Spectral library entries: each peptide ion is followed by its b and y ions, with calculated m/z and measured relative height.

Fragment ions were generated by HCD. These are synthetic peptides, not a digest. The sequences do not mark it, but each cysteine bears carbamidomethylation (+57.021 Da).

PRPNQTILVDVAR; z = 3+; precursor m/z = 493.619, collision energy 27
- 920.531 0.079 b8+
- 886.536 0.066 y8+
- 807.447 0.249 b7+
- 785.488 0.204 y7+
- 694.363 0.331 b6+
- 672.404 1.000 y6+
- 593.315 0.178 b5+
- 559.320 0.771 y5+
- 465.257 0.062 b4+
- 460.769 0.102 b8++
- 460.251 0.519 y4+
- 404.227 0.231 b7++
- 347.685 0.387 b6++
- 345.224 0.172 y3+
- 336.706 0.057 y6++
- 297.161 0.139 b5++
- 280.164 0.047 y5++
- 254.161 0.093 b2+
- 246.156 0.030 y2+
- 175.119 0.073 y1+

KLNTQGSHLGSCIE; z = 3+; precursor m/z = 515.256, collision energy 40
- 979.532 0.024 b9+
- 866.448 0.134 b8+
- 729.389 0.093 b7+
- 642.312 0.059 b12++
- 585.336 0.022 b5+
- 562.296 0.120 b11++
- 518.780 0.245 b10++
- 490.270 0.105 b9++
- 457.277 0.017 b4+
- 433.728 0.420 b8++
- 356.229 0.036 b3+
- 261.145 0.083 y2+
- 242.186 0.149 b2+
- 148.060 1.000 y1+

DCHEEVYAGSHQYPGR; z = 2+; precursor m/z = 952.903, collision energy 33
- 1629.740 0.042 y14+
- 1576.612 0.097 b13+
- 1492.682 0.349 y13+
- 1413.549 0.084 b12+
- 1363.639 0.446 y12+
- 1285.490 0.030 b11+
- 1234.596 0.441 y11+
- 1148.431 0.027 b10+
- 1135.528 1.000 y10+
- 1061.399 0.026 b9+
- 1004.378 0.117 b8+
- 972.465 0.559 y9+
- 933.341 0.200 b7+
- 901.427 0.549 y8+
- 895.389 0.171 y15++
- 844.406 0.102 y7+
- 815.374 0.354 y14++
- 770.277 0.538 b6+
- 757.374 0.169 y6+
- 746.844 0.032 y13++
- 671.209 0.816 b5+
- 620.315 0.173 y5+
- 542.166 0.459 b4+
- 492.257 0.318 y4+
- 413.124 0.492 b3+
- 329.193 0.720 y3+
- 276.065 0.033 b2+
- 232.140 0.040 y2+
- 175.119 0.105 y1+

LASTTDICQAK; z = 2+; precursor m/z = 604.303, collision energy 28
- 1094.515 0.230 y10+
- 1023.478 1.000 y9+
- 936.445 0.292 y8+
- 835.398 0.597 y7+
- 734.350 0.430 y6+
- 619.323 0.207 y5+
- 547.761 0.039 y10++
- 512.242 0.148 y9++
- 506.239 0.300 y4+
- 468.726 0.052 y8++
- 418.203 0.076 y7++
- 373.208 0.040 b4+
- 346.208 0.058 y3+
- 272.160 0.215 b3+
- 218.150 0.076 y2+
- 185.128 0.814 b2+
- 147.113 0.108 y1+

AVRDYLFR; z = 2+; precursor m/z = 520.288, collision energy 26
- 865.457 0.780 b7+
- 718.388 0.598 b6+
- 713.362 0.384 y5+
- 605.304 0.096 b5+
- 598.335 0.909 y4+
- 484.769 0.052 y7++
- 442.241 0.822 b4+
- 435.235 0.076 y6++
- 359.698 0.027 b6++
- 327.214 0.184 b3+
- 322.187 0.140 y2+
- 175.119 1.000 y1+
- 171.113 0.193 b2+

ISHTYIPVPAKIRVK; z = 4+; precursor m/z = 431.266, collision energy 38
- 1007.672 0.031 y9+
- 910.620 0.023 y8+
- 811.551 0.737 y7+
- 715.377 0.081 b6+
- 714.498 0.491 y6+
- 643.461 0.377 y5+
- 602.293 0.320 b5+
- 515.366 0.322 y4+
- 504.340 0.024 y9++
- 455.813 0.043 y8++
- 439.230 0.190 b4+
- 406.279 1.000 y7++
- 402.282 0.086 y3+
- 357.753 0.118 y6++
- 338.182 0.106 b3+
- 336.562 0.008 y9+++
- 322.234 0.062 y5++
- 271.189 0.022 y7+++
- 246.181 0.053 y2+
- 201.123 0.025 b2+
- 147.113 0.154 y1+

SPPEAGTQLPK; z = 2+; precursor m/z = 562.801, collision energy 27
- 1037.563 0.002 y10+
- 978.489 0.002 b10+
- 940.510 1.000 y9+
- 881.436 0.038 b9+
- 843.457 0.085 y8+
- 768.352 0.011 b8+
- 714.414 0.120 y7+
- 643.377 0.102 y6+
- 640.294 0.003 b7+
- 586.356 0.016 y5+
- 539.246 0.008 b6+
- 519.285 0.623 y10++
- 485.308 0.009 y4+
- 482.225 0.048 b5+
- 470.759 0.511 y9++
- 411.187 0.038 b4+
- 357.250 0.018 y3+
- 282.145 0.032 b3+
- 244.166 0.137 y2+
- 185.092 0.490 b2+
- 147.113 0.009 y1+